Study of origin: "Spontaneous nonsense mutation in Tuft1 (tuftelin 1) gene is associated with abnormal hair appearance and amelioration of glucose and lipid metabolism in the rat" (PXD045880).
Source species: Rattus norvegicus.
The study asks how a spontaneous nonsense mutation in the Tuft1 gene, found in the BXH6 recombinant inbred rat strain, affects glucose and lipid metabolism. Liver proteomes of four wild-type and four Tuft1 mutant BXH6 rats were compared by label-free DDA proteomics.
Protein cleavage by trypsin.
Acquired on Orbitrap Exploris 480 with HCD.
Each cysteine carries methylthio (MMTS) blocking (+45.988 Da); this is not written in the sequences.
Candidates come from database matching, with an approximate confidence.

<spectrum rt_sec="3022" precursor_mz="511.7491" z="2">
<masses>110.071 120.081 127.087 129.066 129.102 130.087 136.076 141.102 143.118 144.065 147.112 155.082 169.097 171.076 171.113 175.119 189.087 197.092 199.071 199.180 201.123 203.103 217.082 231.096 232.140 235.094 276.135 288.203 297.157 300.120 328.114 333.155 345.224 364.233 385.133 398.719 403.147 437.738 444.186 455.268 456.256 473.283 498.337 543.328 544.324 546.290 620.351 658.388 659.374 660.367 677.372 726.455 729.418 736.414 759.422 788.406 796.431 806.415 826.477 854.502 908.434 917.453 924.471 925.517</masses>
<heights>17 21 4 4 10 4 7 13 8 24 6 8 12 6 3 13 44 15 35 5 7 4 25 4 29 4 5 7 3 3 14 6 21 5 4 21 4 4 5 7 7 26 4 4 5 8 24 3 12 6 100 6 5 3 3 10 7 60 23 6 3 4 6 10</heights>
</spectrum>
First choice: DTEGFQIGR - 0.99
Modifications: none | Calculated monoisotopic mass: 1021.4829 Da | Intensity explained: 60% | Bonds covered: 7 of 8 | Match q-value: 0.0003 | Source protein: Short/branched chain specific acyl-CoA dehydrogenase, mitochondrial (Acadsb, P70584) | Taxon: Rattus norvegicus | Neutral mass: 1021.484 Da | Residues whose order the peaks leave open: D1-T2
What each peak is:
| m/z | ion |
|---|---|
| 120.081 | imm F |
| 143.118 | internal IG-CO |
| 171.113 | internal IG |
| 175.119 | y1 |
| 189.087 | a2 |
| 199.071 | b2-H2O |
| 203.103 | internal TE-CO |
| 217.082 | b2 |
| 231.096 | internal TE |
| 232.140 | y2 |
| 276.135 | internal FQ |
| 328.114 | b3-H2O |
| 333.155 | internal GFQ |
| 345.224 | y3 |
| 385.133 | b4-H2O |
| 403.147 | b4 |
| 456.256 | y4-NH3 |
| 473.283 | y4 |
| 620.351 | y5 |
| 677.372 | y6 |
| 788.406 | y7-H2O |
| 806.415 | y7 |